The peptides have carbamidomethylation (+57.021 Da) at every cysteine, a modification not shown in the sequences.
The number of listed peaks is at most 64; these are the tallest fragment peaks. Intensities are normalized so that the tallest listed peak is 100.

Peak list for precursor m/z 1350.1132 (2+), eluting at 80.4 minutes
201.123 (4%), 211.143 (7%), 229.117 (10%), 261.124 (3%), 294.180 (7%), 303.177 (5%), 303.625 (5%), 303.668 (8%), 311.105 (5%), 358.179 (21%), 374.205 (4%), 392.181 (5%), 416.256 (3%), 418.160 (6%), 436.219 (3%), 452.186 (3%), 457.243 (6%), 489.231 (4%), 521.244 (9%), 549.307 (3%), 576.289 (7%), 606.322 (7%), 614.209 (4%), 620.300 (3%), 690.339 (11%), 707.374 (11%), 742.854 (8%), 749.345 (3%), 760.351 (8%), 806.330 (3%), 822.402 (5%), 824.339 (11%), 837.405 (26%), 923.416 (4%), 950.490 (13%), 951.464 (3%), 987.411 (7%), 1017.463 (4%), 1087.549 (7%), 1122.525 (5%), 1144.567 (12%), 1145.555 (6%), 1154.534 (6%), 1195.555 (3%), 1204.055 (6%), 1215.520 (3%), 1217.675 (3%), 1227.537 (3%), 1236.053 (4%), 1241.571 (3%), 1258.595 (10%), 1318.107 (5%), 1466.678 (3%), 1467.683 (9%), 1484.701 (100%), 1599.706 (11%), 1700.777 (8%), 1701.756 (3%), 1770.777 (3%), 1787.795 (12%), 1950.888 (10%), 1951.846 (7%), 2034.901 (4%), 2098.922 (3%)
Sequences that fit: {"VEYPIM(ox)YSTDPENGHIFNCIQR": "near certain, 99%"}
Modifications: oxidation on M6 | Matched intensity: 74% | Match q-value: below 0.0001 | Species: Homo sapiens | Neutral mass: 2698.212 Da | Order not fixed by the main ion series: V1-E2, I5-M6, P11-E12, Q21-R22
Annotated peaks: 1484.701 = y12, 837.405 = y6, 358.179 = internal PIM(ox), 950.490 = y7, 1787.795 = y15, 1144.567 = y9, 690.339 = y5, 1599.706 = y13, 229.117 = b2, 1950.888 = y16, 1258.595 = y10, 1467.683 = y12-NH3, 521.244 = internal YPIM(ox), 742.854 = y12 2+, 1700.777 = y14, 211.143 = internal PI, 1087.549 = y8, 576.289 = y4, 1154.534 = y19 2+, 1204.055 = y20-CH4SO 2+, 1318.107 = p-CH4SO 2+, 1122.525 = y19-CH4SO 2+, 303.177 = y2, 392.181 = b3, 311.105 = internal M(ox)Y, 489.231 = b4, 1236.053 = y20 2+, 201.123 = a2, 923.416 = b16-NH3 2+, 374.205 = internal YPI, 749.345 = b6, 261.124 = internal YP, 1770.777 = y15-NH3, 1215.520 = b10, 1466.678 = y12-H2O, 1227.537 = y20-NH3 2+, 416.256 = y3, 1241.571 = y10-NH3

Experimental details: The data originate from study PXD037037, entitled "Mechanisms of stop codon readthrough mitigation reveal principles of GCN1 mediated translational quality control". Species listed for the study: Caenorhabditis elegans and Homo sapiens. enzyme=trypsin. Acquisition details: instrument Q Exactive HF, fragmentation HCD.